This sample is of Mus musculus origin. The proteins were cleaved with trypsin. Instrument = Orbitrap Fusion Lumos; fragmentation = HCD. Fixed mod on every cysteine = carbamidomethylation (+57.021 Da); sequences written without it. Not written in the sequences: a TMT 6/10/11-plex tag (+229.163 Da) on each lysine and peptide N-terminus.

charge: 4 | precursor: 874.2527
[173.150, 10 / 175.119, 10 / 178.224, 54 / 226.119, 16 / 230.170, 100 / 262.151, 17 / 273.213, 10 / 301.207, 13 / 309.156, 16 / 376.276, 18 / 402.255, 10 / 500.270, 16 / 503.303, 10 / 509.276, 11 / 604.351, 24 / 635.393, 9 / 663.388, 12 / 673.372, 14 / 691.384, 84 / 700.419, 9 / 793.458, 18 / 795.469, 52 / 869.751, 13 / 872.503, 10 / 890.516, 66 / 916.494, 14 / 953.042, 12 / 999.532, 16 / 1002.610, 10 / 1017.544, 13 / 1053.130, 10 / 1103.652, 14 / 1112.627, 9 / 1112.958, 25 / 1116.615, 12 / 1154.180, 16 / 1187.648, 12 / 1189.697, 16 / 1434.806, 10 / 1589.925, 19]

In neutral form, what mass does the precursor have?
Neutral mass = 4 × (m/z − 1.00728) = 3492.982 Da.

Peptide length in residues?
Residue count: 27.

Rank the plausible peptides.
ATTTSPQTVATTTGKPSASKPGTGTTK [99%]

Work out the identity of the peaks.
226.12 int(PQ) | 230.17 whole tag | 273.21 a1 | 301.21 b1 | 376.28 y1 | 402.26 b2 | 503.30 b3 | 604.35 b4 | 635.39 y4 | 663.39 a5 | 673.37 b5-18 | 691.38 b5 | 700.42 int(PSASK) | 793.46 y6 | 795.47 y12^2 | 869.75 parent-18^4 | 872.50 y7-18 | 890.52 y7 | 916.49 b7 | 953.04 b15^2 | 999.53 b8-18 | 1002.61 y14^2 | 1017.54 b8 | 1053.13 y15^2 | 1103.65 y16^2 | 1116.62 b9 | 1154.18 y17^2 | 1187.65 b10 | 1189.70 y18^2 | 1589.93 y12

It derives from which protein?
Zinc finger protein 280C (Znf280c, Q6P3Y5), residues 566 to 592.

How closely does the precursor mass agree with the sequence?
The error is +0.2 ppm relative to the theoretical m/z of 874.2525.

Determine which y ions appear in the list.
y1, y4, y6, y7, y12, y14, y15, y16, y17 and y18.

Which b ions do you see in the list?
b1, b2, b3, b4, b5, b7, b8, b9, b10 and b15.